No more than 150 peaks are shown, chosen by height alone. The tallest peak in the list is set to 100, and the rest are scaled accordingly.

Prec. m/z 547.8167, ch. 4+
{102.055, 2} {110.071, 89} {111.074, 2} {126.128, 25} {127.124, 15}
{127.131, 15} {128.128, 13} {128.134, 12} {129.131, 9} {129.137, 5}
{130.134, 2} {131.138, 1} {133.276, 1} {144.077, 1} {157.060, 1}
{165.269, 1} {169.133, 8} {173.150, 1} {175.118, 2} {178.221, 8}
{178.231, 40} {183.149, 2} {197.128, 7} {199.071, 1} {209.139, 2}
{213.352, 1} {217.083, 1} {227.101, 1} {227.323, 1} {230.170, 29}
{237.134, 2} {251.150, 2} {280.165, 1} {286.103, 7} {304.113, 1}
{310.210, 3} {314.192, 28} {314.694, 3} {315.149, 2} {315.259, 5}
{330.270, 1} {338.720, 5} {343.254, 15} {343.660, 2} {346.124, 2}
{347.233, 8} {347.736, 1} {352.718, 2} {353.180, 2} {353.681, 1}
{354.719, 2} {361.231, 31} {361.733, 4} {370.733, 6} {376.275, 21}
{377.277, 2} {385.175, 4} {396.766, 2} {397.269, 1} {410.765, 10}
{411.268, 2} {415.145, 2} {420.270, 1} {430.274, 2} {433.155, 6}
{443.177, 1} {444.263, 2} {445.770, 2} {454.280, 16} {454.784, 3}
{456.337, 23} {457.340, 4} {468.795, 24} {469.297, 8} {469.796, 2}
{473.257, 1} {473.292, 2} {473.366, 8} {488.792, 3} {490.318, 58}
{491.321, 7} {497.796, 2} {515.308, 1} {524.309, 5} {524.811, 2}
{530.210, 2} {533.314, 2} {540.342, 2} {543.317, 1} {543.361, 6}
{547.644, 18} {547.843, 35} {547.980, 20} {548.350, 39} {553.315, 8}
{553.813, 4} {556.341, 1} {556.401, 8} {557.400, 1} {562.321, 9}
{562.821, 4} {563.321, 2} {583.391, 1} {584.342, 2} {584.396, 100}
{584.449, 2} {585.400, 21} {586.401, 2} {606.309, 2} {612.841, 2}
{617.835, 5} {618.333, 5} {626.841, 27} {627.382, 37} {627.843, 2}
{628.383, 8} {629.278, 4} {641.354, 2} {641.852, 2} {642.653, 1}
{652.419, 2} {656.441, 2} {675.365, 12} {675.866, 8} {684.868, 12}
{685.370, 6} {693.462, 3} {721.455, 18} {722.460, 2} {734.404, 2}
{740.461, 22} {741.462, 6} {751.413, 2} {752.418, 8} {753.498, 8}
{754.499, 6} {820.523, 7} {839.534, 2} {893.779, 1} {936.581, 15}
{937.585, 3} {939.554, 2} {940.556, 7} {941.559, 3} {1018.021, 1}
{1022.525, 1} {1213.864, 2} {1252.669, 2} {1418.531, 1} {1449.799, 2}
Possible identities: {"(+229.16)-LLQHVSSEEPVLHNK(+229.16)": "very strong"}
Formula: C92[13C]8H164N24[15N]2O28 | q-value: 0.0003 | Taxon: Rattus norvegicus | Stretches of unproven order: none
Fragment ions:
102.06,E immonium
110.07,H immonium
111.07,H immonium iso1
126.13,reporter
127.12,reporter
127.13,reporter
128.13,reporter
128.13,reporter
129.13,reporter
129.14,reporter
130.13,reporter
131.14,reporter
169.13,internal PV-CO
197.13,internal PV
199.07,internal SE-H2O
209.14,internal HV-CO
217.08,internal SE
227.10,internal EP
230.17,intact tag
237.13,internal HV
251.15,internal LH
286.10,internal SSE-H2O
304.11,internal SSE
310.21,internal PVL
314.19,y3++
314.69,y3++ iso1
315.26,a1
343.25,b1
346.12,internal SEE
352.72,b4-NH3++
361.23,b4++
361.73,b4++ iso1
370.73,y4++
376.28,y1
377.28,y1 iso1
410.77,b5++
411.27,b5++ iso1
420.27,y5++
433.16,internal SSEE
443.18,internal SEEP
445.77,b6-NH3++
454.28,b6++
454.78,b6++ iso1
456.34,b2
457.34,b2 iso1
468.80,y6++
469.30,y6++ iso1
469.80,y6++ iso2
473.29,y2-NH3
488.79,b7-H2O++
490.32,y2
491.32,y2 iso1
497.80,b7++
524.31,y7-H2O++
524.81,y7-H2O++ iso1
533.31,y7++
543.32,parent-H2O++++
553.32,b8-H2O++
553.81,b8-H2O++ iso1
556.40,a3
557.40,a3 iso1
562.32,b8++
562.82,b8++ iso1
563.32,b8++ iso2
584.40,b3
585.40,b3 iso1
586.40,b3 iso2
617.84,b9-H2O++
618.33,b9-NH3++
626.84,b9++
627.38,y3
628.38,y3 iso1
641.35,y9++
641.85,y9++ iso1
675.37,b10++
675.87,b10++ iso1
684.87,y10++
685.37,y10++ iso1
693.46,a4
721.46,b4
722.46,b4 iso1
734.40,y11++
740.46,y4
741.46,y4 iso1
820.52,b5
839.53,y5
936.58,y6
937.59,y6 iso1
1252.67,b9
1449.80,y11-H2O

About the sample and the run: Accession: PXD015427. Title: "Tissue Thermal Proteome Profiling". Taxonomy: Rattus norvegicus. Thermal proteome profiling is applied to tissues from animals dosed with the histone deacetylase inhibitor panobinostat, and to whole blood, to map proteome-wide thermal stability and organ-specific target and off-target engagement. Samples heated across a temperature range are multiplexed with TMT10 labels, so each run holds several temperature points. Protease: trypsin. These are HCD spectra acquired on Q Exactive.